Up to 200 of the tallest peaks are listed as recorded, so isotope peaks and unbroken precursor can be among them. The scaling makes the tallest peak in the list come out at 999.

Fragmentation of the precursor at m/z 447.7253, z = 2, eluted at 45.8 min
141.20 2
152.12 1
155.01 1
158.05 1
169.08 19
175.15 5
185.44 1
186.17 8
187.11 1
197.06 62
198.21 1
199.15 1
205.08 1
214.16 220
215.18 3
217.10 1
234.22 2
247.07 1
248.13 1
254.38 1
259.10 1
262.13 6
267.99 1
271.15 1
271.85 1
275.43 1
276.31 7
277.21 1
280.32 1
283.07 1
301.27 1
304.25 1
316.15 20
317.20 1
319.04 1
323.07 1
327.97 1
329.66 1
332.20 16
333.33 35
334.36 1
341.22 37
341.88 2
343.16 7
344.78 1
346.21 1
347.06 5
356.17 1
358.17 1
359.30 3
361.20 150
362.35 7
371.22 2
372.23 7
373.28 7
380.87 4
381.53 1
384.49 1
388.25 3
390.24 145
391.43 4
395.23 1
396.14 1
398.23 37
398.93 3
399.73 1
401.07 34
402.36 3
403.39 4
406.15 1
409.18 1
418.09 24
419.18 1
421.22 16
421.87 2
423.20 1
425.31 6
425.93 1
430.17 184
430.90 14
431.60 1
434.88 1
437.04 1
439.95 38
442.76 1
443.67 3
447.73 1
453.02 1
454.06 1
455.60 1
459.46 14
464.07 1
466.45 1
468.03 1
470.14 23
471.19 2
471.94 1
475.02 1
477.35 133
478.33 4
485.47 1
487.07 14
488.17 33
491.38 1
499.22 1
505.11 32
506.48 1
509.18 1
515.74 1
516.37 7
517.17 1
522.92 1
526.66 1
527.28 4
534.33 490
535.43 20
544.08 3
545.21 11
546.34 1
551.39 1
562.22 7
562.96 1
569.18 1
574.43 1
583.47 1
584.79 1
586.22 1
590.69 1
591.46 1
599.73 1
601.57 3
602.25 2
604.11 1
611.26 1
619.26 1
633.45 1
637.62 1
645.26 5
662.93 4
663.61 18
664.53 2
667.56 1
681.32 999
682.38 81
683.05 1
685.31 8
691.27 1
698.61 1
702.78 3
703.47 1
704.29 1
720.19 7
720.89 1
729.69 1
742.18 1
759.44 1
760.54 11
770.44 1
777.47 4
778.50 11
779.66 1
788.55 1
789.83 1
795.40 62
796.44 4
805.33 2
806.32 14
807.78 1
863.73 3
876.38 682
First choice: VNFGSGGTR (prob. 99%)
Modified residues: none
Calculated mass: 893.4355 Da
Matched intensity: 65%
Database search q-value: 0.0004
Taxon: Trichonephila clavipes
Observed mass: 893.436 Da
Order not fixed by the main ion series: G6-R9
Identified fragments: 390.24 = y4, 477.35 = y5, 534.33 = y6, 681.32 = y7, 341.22 = y7 2+, 795.40 = y8, 398.23 = y8 2+, 214.16 = b2, 361.20 = b3, 418.09 = b4, 316.15 = y3-NH3, 197.06 = b2-NH3, 401.07 = b4-NH3, 488.17 = b5-NH3, 362.35 = b3 iso1, 391.43 = y4 iso1, 419.18 = b4 iso1, 478.33 = y5 iso1, 535.43 = y6 iso1, 682.38 = y7 iso1, 796.44 = y8 iso1

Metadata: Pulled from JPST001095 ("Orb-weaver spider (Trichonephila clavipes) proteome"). Organism: Trichonephila clavipes. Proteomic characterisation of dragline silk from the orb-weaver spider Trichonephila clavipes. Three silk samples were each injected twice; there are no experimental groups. Digested with trypsin. Data were collected on LTQ Orbitrap. The fragment scans are low resolution (about ±0.5 m/z).